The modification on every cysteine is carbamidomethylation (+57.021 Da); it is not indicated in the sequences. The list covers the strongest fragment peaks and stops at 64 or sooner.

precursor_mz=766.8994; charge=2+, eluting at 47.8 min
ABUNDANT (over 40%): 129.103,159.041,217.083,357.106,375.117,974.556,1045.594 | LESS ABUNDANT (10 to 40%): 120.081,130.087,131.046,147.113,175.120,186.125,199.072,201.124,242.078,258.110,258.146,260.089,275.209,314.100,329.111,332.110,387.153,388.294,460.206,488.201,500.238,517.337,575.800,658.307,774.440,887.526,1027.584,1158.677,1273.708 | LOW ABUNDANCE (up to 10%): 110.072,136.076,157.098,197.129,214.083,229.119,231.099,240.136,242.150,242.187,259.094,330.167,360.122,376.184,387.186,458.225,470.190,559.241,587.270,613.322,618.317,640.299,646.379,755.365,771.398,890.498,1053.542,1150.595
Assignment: [+43.0058]-DTDIASLQEELKK, 0.99
Modified residues: carbamylation on the N-terminus | Molecular formula: C64H109N17O26 | Calculated monoisotopic mass: 1531.7730 Da | Error: +7.4 ppm | Intensity explained: 76% | Bonds covered: 12 of 12 | Protein match: Sarcolemmal membrane-associated protein (SLMAP, Q14BN4) | Position in protein: 599-611 | Taxon: Homo sapiens | Neutral mass: 1531.784 Da | Residues the ladder does not order: none
Peak assignments: 147.11 = y1 +K | 275.21 = y2 +K | 388.29 = y3 +L | 517.34 = y4 +E | 646.38 = y5 +E | 774.44 = y6 +Q | 887.53 = y7 +L | 974.56 = y8 +S | 1045.59 = y9 +A | 1158.68 = y10 +I | 1273.71 = y11 +D | 159.04 = b1 +[+43.0058]-D | 260.09 = b2 +T | 375.12 = b3 +D | 488.20 = b4 +I | 559.24 = b5 +A | 129.10 = y1-H2O | 130.09 = y1-NH3 | 1027.58 = y9-H2O | 242.08 = b2-H2O | 357.11 = b3-H2O | 470.19 = b4-H2O | 131.05 = a1 | 460.21 = a4 | 199.07 = internal TD-H2O | 201.12 = internal SL | 217.08 = internal TD | 229.12 = internal DI | 231.10 = internal EE-CO | 242.15 = internal LQ | 242.19 = internal LK | 258.11 = internal QE | 259.09 = internal EE | 330.17 = internal TDI | 387.15 = internal QEE | 387.19 = internal DIAS | 458.23 = internal SLQE | 500.24 = internal LQEE

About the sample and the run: Taxonomy: Homo sapiens. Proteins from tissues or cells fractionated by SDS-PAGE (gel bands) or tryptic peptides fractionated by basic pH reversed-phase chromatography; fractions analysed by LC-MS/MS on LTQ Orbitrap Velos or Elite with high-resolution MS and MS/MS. Sample details: clinical group: histologically normal; time: adult; material: heart; extract: basic reversed-phase peptide fractionation; method: basic reversed-phase fractionation, LTQ Orbitrap Velos; fraction: 24. Proteins were digested with trypsin. The spectra were recorded with HCD fragmentation.